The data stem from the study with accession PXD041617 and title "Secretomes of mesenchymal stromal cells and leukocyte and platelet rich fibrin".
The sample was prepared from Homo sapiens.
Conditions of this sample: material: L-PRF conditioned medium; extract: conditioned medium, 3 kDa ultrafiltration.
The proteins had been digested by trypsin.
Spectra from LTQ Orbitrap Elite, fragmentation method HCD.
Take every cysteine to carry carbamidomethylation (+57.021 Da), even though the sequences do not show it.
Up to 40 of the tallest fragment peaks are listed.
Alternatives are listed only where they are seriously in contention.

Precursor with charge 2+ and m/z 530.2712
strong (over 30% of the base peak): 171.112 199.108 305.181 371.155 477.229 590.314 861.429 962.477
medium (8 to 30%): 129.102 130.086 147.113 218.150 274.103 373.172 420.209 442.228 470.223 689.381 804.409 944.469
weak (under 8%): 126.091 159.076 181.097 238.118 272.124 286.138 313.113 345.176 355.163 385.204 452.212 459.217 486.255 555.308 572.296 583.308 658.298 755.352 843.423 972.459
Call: PTGDVIGDSAK, near certain, 99%
Calculated mass: 1058.5244 Da
Precursor error: +3.2 ppm
Bonds covered: 10 of 10
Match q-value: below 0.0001
Taxon: Homo sapiens
Measured neutral mass: 1058.528 Da
Cleavage: one end was not made by the enzyme
Residues whose order the peaks leave open: none
Matched peaks:
- y1-H2O, 129.102
- y1-NH3, 130.086
- y1, 147.113
- int(TG), 159.076
- a2, 171.112
- b2-H2O, 181.097
- b2, 199.108
- y2, 218.150
- b3-H2O, 238.118
- int(GDV), 272.124
- int(TGD), 274.103
- int(IGD), 286.138
- y3, 305.181
- b4, 371.155
- int(TGDV), 373.172
- int(GDVI), 385.204
- y4, 420.209
- a5, 442.228
- b5-H2O, 452.212
- y5-H2O, 459.217
- b5, 470.223
- y5, 477.229
- b6, 583.308
- y6, 590.314
- y7, 689.381
- b8, 755.352
- y8, 804.409
- y9-H2O, 843.423
- y9, 861.429
- y10-H2O, 944.469
- y10, 962.477